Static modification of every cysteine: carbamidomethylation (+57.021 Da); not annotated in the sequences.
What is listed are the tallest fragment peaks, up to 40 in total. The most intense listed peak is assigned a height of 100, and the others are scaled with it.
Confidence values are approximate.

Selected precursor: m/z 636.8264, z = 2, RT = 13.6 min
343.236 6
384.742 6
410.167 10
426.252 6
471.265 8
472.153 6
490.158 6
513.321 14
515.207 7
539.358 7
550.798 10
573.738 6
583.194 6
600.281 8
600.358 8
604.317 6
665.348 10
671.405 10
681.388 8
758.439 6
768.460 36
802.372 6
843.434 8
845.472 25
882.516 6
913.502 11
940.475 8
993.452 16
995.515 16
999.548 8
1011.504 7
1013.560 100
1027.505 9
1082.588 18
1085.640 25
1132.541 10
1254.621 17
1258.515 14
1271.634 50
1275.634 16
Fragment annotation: b5-H2O at 410.167, b6 at 515.207, y11^2+ at 550.798, y6 at 671.405, y7 at 758.439, y8 at 845.472, b10 at 940.475, y10 at 1013.560, b11 at 1027.505, y11-H2O at 1082.588
Possible identities:
1. GDSPASSKPISIN (confident)
Elemental formula: C53H89N15O21
Monoisotopic mass: 1271.6357 Da
Error: +2.0 ppm
Intensity explained: 36%
Cleavages seen: 7 of 12
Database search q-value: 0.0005
Taxon: Homo sapiens
Neutral mass: 1271.638 Da
Cleavage: one end was not made by the enzyme
Stretches of unproven order: G1-D2, P4-A5, K8-I10, I12-N13

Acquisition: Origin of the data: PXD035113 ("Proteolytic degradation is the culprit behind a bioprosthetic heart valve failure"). Derived from Homo sapiens. Digestion: trypsin. Note that the instrument was maXis.